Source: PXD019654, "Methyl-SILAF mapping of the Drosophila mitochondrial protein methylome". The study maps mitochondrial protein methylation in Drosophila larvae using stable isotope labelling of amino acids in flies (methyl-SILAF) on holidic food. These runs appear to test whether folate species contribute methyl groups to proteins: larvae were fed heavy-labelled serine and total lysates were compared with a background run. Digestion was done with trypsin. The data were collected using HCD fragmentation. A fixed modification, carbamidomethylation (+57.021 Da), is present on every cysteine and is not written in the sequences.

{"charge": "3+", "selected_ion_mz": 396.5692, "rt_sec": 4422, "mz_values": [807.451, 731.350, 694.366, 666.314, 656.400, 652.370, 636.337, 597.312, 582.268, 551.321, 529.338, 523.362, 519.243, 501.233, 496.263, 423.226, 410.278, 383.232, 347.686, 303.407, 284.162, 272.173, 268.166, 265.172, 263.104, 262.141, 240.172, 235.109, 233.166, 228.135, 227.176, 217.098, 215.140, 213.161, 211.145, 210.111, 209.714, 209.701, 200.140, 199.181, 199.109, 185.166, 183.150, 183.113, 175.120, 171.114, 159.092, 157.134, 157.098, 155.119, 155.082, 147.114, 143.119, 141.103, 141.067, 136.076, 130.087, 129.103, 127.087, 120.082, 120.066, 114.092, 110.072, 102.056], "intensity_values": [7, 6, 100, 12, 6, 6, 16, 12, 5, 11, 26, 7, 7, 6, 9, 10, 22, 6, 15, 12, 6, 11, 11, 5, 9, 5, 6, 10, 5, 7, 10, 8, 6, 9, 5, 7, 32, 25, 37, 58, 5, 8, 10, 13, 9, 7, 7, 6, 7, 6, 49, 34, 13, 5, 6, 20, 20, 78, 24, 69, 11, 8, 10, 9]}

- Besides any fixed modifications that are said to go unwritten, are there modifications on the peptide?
  No, none.

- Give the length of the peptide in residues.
  The peptide is 11 residues long.

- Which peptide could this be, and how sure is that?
  1) LIGPLPTSHPR | 99%

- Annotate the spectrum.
  110.07 [Imm-H], 175.12 [y1], 199.18 [a2], 227.18 [b2], 268.17 [internal IGP], 272.17 [y2], 347.69 [y6^2], 496.26 [y4], 597.31 [y5], 694.37 [y6], 807.45 [y7]

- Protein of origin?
  GH06117p (pst, Q8IQ80), residues 544 to 554 (not unique: other genes encoding it, 1).

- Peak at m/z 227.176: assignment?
  The ion b2 gives the peak at m/z 227.176; it corresponds to the first 2 residues (LI), charge 1+.

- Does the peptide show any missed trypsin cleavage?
  Count: 0.

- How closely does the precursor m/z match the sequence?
  The deviation from the calculated m/z of 396.5680 is +3.0 ppm.